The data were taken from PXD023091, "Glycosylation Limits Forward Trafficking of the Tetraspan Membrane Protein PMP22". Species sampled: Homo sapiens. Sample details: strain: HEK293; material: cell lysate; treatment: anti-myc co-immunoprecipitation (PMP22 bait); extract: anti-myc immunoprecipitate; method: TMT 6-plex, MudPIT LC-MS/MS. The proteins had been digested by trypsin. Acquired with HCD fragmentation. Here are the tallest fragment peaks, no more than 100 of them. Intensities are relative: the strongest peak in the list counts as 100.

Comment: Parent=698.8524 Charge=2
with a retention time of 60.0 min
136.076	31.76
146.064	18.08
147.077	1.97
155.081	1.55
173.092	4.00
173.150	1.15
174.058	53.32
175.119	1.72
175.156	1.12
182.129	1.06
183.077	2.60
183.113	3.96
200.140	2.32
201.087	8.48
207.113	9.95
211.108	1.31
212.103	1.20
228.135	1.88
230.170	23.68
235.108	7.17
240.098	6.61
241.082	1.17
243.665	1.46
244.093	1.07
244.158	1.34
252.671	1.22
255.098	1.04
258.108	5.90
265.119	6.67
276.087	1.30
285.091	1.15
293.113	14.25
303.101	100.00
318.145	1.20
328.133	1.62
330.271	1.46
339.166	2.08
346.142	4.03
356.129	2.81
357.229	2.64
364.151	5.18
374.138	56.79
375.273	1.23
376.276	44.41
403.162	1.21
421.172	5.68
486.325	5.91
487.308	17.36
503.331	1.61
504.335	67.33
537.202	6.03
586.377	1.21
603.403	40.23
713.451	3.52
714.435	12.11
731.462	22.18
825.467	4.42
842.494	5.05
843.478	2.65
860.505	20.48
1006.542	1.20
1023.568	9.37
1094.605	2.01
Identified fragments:
y(1) 376.28
y(2) 504.34
y(3) 603.40
y(4) 731.46
y(5) 860.51
y(6) 1023.57
y(7) 1094.61
b(1) 174.06
b(2) 303.10
b(3) 374.14
b(4) 537.20
y(2)-H2O 486.33
y(2)-NH3 487.31
y(3)-NH3 586.38
y(4)-H2O 713.45
y(4)-NH3 714.44
y(5)-H2O 842.49
y(5)-NH3 843.48
y(6)-NH3 1006.54
b(2)-H2O 285.09
b(3)-H2O 356.13
a(1) 146.06
a(3) 346.14
EA-CO internal 173.09
EA-H2O internal 183.08
QV-CO internal 200.14
EA internal 201.09
AY-CO internal 207.11
QV internal 228.14
AY internal 235.11
EQ-H2O internal 240.10
EQ internal 258.11
YE-CO internal 265.12
YE internal 293.11
EAY internal 364.15
YEQ-H2O internal 403.16
YEQ internal 421.17
imm Y 136.08
cleaved tag 230.17
Proposed peptide: [+42.0106]-MEAYEQVQK[+229.1629]
How sure: almost certain, 99%
Also possible: n/a
Molecular formula: C58[13C]4H98N13[15N]O20S
Bond coverage: 8 of 8
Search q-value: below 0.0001
Protein: Protein FAM32A (FAM32A, Q9Y421)
Protein positions: 1-9
Species: Homo sapiens
Precursor neutral mass: 1395.690 Da
Residues whose order the peaks leave open: none